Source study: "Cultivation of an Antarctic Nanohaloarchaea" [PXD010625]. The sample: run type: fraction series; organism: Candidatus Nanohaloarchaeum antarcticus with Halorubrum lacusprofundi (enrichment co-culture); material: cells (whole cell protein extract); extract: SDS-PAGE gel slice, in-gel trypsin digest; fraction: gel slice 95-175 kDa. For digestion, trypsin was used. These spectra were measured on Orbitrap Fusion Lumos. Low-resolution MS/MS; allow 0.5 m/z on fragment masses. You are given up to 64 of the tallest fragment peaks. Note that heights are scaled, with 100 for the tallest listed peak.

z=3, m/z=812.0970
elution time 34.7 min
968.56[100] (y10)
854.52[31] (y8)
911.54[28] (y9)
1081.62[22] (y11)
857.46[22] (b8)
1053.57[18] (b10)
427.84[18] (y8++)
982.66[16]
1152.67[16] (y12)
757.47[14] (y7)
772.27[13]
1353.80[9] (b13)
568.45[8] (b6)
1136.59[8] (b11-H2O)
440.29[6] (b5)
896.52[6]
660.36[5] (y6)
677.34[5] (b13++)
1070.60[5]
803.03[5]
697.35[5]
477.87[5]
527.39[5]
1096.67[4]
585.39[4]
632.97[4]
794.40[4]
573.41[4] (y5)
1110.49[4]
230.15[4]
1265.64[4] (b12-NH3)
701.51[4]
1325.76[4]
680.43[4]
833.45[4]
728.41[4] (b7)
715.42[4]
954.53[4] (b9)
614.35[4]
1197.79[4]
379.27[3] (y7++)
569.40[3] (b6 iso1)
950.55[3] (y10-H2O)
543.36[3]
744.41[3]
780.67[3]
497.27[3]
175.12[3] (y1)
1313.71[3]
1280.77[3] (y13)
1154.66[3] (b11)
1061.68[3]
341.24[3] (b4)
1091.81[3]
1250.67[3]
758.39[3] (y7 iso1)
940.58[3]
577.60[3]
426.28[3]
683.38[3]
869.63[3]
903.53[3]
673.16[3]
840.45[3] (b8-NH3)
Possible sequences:
1. IAVGVQC(+57.02)EPVTQAIGGPPSAIVDR (prob. 99%)
Precursor error: +0.2 ppm; Bonds covered: 17 of 23; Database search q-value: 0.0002; Observed mass: 2433.269 Da